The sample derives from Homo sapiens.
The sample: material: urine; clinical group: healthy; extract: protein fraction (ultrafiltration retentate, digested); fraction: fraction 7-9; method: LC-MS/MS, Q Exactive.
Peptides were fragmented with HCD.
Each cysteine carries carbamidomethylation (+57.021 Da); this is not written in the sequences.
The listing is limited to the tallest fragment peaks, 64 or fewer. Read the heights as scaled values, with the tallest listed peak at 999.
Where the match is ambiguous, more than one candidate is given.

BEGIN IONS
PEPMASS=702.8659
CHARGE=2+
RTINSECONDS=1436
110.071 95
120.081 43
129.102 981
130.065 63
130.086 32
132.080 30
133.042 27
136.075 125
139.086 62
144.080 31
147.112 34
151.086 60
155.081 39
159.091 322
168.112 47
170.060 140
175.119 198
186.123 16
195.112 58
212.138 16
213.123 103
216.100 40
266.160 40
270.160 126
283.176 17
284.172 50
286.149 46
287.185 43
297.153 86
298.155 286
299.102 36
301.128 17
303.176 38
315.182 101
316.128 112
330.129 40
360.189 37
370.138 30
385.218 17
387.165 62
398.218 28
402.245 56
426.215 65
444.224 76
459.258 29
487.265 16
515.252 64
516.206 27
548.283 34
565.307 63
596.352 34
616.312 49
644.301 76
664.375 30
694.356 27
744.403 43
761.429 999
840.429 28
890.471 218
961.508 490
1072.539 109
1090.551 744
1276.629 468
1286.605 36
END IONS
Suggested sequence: KWEAEPVYVQR [99%]
Formula: C65H97N17O18 | Calculated monoisotopic mass: 1403.7197 Da | Precursor mass error: -1.8 ppm | Intensity explained: 66% | Bond coverage: 10 of 10 | Species: Homo sapiens | Measured neutral mass: 1403.717 Da | Order not shown by the fragments: none
Peak annotations:
136.075,imm. Y
159.091,imm. W
175.119,y1
286.149,y2-NH3
287.185,a2
298.155,b2-NH3
303.176,y2
315.182,b2
316.128,internal WE
330.129,internal EAE
360.189,internal PVY
385.218,y3-NH3
387.165,internal WEA
402.245,y3
426.215,b3-H2O
444.224,b3
459.258,internal PVYV
516.206,internal WEAE
548.283,y4-NH3
565.307,y4
644.301,b5
664.375,y5
694.356,parent-NH3++
744.403,y6-NH3
761.429,y6
840.429,b7
890.471,y7
961.508,y8
1072.539,y9-H2O
1090.551,y9
1276.629,y10